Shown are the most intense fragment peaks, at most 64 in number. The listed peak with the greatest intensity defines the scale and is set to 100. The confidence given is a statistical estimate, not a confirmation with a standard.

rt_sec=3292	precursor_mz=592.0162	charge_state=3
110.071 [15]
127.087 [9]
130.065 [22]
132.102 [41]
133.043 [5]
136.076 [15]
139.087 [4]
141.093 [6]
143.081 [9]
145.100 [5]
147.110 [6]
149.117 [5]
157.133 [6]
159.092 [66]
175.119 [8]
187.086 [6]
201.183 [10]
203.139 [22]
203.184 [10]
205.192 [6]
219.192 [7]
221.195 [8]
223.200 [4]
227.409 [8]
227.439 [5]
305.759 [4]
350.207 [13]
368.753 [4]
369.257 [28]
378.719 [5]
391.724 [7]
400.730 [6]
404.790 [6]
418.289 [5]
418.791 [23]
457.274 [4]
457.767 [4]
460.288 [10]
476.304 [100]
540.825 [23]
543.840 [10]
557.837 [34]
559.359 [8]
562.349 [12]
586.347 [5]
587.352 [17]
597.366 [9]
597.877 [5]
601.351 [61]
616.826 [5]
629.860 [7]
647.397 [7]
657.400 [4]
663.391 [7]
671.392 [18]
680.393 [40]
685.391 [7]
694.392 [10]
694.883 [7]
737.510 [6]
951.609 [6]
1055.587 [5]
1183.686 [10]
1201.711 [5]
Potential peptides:
1. (itraq8)-K(itraq8)VDYSWIAAL 99%
Modifications: an iTRAQ 8-plex tag on the N-terminus and an iTRAQ 8-plex tag on K1
Elemental formula: C70[13C]14H132N18[15N]2O21
Mass error: -1.0 ppm
Matched intensity: 52%
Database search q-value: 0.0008
Observed mass: 1773.027 Da
Residues the ladder does not order: I7-A8
Labelled peaks:
- y1, 132.102
- y2, 203.139
- b1, 737.510
- b1++, 369.257
- b2++, 418.791
- b3, 951.609
- b3++, 476.304
- b4++, 557.837
- b5, 1201.711
- b5++, 601.351
- b6++, 694.392
- b5-H2O, 1183.686
- b6-H2O++, 685.391
- p-NH3+++, 586.347
- AA internal, 143.081
- Y immonium, 136.076
- W immonium, 159.092

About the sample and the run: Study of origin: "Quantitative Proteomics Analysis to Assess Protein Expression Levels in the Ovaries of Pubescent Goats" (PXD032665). Sample source (organism): Capra hircus. Experimental condition: strain: Anhui white goat; material: ovary; itraq mix: prepubertal and pubertal ovaries. The sample was digested using trypsin. MS/MS acquired on Q Exactive HF.